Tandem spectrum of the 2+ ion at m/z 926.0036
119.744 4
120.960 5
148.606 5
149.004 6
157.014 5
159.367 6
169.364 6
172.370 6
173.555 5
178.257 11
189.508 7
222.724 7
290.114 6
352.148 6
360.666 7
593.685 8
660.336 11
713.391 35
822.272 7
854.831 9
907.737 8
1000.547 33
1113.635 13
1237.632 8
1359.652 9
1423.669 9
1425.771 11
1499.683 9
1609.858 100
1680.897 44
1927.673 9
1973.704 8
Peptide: AVAPSPSGAIGGLLEQFAR(+10.01)
Reliability: 0.90
Other possibilities: n/a
Modifications: a heavy SILAC label on R19; Monoisotopic mass: 1849.9926 Da; Share of listed intensity explained: 58%; Bond coverage: 6 of 18; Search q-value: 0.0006; Protein's organism: Homo sapiens; Stretches of unproven order: A1-V2, P4-S5, P6-A9, G11-L14, E15-R19
Annotation:
ion	m/z
y16	1609.86
y17	1680.90
y14^2	713.39
y9	1000.55
y10	1113.64
y5	660.34
y14	1425.77

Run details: The material is from Homo sapiens. The sample: strain: Jurkat T cells with heavy-labelled Raji B cells; material: PD-1-OST affinity-purified complexes from cell lysate; extract: Strep-Tactin affinity purification. enzyme=trypsin. Instrument: Orbitrap Fusion Lumos. These are deconvoluted peaks, so an ion of higher charge, the precursor included, can appear at its 1+ m/z.